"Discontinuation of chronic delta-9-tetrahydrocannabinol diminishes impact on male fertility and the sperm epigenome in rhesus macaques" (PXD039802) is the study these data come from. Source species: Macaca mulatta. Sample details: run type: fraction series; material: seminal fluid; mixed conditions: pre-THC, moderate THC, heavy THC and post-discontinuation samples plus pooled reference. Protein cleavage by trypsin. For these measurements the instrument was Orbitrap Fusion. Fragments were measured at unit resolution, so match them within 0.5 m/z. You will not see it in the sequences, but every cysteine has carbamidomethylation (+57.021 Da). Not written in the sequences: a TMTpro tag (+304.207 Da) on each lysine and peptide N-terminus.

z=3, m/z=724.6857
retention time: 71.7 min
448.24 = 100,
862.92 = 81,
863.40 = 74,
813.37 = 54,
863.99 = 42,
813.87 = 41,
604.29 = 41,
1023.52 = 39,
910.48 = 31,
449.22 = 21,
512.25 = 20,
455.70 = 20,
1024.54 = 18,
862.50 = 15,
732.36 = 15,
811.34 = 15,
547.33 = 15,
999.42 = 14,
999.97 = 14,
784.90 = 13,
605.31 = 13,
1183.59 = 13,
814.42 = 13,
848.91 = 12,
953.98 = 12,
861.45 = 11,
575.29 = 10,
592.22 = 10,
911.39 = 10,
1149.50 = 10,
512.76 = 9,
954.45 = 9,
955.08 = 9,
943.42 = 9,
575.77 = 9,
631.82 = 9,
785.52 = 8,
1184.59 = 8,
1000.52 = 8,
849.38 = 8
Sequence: MCSQVLCQEQGVCIR
Reliability: 99%
Competing matches: none found
Modified residues: only the fixed ones | Formula: C81[13C]7H151N25[15N]2O28S4 | Theoretical neutral mass: 2171.0280 Da | Precursor error: +3.3 ppm | Bond coverage: 11 of 14 | Precursor neutral mass: 2171.035 Da
Peak annotations:
  448.24 y3 +CIR
  547.33 y4 +V
  604.29 y5 +G
  732.36 y6 +Q
  861.45 y7 +E
  1149.50 y9 +CQ
  575.29 y9++
  631.82 y10++ +L
  811.34 b4
  910.48 b5 +V
  1023.52 b6 +L
  1183.59 b7 +C
  592.22 b7++
  784.90 b10++ +QEQ
  813.37 b11++ +G
  862.92 b12++ +V
  943.42 b13++ +C
  999.42 b14++ +I
  449.22 y3 iso1
  605.31 y5 iso1
  911.39 b5 iso1
  1024.54 b6 iso1
  1184.59 b7 iso1